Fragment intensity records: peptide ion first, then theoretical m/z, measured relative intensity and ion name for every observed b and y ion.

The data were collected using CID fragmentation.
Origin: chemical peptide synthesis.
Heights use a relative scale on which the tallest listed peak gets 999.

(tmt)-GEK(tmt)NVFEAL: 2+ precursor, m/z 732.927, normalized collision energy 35
416.234	30	b2
444.271	70	b4 2+
479.250	80	y4
493.805	180	b5 2+
567.340	200	b6 2+
631.861	999	b7 2+
667.379	460	b8 2+
887.535	10	b4
986.604	30	b5
1049.619	30	y7
1133.672	20	b6

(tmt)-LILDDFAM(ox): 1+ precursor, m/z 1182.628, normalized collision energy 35
343.254	40	b1
456.338	160	b2
569.422	140	b3
684.449	579	b4
727.297	40	y6
799.476	999	b5
840.381	60	y7
946.545	599	b6
1017.582	869	b7

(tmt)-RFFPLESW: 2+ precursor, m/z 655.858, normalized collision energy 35
205.097	80	y1
292.129	150	y2
386.271	70	b1
389.234	100	b4 2+
421.172	20	y3
445.776	230	b5 2+
510.297	999	b6 2+
533.340	60	b2
534.256	30	y4
553.813	629	b7 2+
631.309	170	y5
680.408	200	b3
777.461	20	b4
778.377	50	y6
890.545	140	b5
925.445	10	y7
1019.588	330	b6
1106.620	130	b7

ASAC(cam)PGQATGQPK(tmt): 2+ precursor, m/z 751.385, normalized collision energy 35
230.114	40	b3
376.276	70	y1
390.144	50	b4
415.750	40	y6 2+
473.328	819	y2
487.197	30	b5
508.290	20	y8 2+
544.218	40	b6
556.817	999	y9 2+
601.387	90	y3
636.832	470	y10 2+
658.409	240	y4
672.277	330	b7
715.867	170	y12 2+
743.314	759	b8
759.456	220	y5
830.493	220	y6
844.362	70	b9
901.383	50	b10
958.552	60	y7
1015.573	60	y8
1029.442	310	b11
1112.626	290	y9
1272.657	20	y10